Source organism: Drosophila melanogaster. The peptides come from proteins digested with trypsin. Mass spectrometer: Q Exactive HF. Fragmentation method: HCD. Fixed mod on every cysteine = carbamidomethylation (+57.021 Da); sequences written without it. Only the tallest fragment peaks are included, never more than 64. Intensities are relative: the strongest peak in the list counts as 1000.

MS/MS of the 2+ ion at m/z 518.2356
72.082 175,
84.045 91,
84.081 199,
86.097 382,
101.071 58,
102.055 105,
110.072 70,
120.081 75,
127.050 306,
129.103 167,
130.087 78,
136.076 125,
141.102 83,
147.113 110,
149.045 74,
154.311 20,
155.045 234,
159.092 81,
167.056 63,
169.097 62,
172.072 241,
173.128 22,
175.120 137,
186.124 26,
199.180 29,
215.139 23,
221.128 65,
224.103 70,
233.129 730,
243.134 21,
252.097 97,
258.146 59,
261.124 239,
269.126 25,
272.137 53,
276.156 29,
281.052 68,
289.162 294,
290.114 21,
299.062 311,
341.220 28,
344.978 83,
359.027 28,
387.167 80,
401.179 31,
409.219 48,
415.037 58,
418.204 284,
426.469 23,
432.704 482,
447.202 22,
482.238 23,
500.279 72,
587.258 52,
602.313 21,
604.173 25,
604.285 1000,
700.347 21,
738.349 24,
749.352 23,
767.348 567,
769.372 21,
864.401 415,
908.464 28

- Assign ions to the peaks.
  imm(E-H2O) 84.045, imm(E) 102.055, imm(Y) 136.076, b2-NH3+ 155.045, imm(W) 159.092, b2+ 172.072, y1+ 175.120, int. PY-CO 233.129, b3-NH3+ 252.097, int. PY 261.124, b3+ 269.126, y2-NH3+ 272.137, y2+ 289.162, y3-NH3+ 401.179, y3+ 418.204, y6++ 432.704, int. PYW 447.202, y4-NH3+ 587.258, y4+ 604.285, y5+ 767.348, y6+ 864.401

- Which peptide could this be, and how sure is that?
  GNPYWENR
Probability correct: 99%
Close rivals: none close

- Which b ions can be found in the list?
  b2 and b3.

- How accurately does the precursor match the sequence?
  Referenced to the computed m/z of 518.2358, the error is -0.3 ppm.

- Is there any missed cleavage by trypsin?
  No missed cleavages.

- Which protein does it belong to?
  Large ribosomal subunit protein uL30m (mRpL30, Q8SYI9), residues 68 to 75.